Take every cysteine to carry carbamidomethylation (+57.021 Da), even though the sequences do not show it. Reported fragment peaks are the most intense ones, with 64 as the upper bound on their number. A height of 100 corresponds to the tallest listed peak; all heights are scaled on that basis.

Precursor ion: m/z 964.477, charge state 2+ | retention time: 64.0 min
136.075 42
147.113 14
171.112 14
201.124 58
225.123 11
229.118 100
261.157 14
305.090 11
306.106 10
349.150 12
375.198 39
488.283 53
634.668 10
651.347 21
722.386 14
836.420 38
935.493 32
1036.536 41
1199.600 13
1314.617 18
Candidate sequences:
1. VELGSQDYTVNAYLNNK, probability 99%
Modifications: none | Elemental formula: C84H130N22O30 | Calculated mass: 1926.9323 Da | Cleavages seen: 12 of 16 | From protein: Efflux pump membrane transporter (SAMN04488557_1866, A0A1I7NER9) | Position in protein: 271-287 | Neutral mass: 1926.939 Da
What each peak is:
136.075  imm Y
147.113  y1
171.112  internal-LG
201.124  a2
229.118  b2
261.157  y2
349.150  internal-NAY
375.198  y3
488.283  y4
651.347  y5
722.386  y6
836.420  y7
935.493  y8
1036.536  y9
1199.600  y10
1314.617  y11

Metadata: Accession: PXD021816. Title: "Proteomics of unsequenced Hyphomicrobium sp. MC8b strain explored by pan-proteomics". The sample was prepared from Hyphomicrobium sp. MC8b. Sample details: strain: MC8b; material: cells; medium: mineral minimal medium; time: exponential phase; genome: PRJEB40967. The peptides result from digestion with trypsin. Spectra were acquired on Q Exactive HF.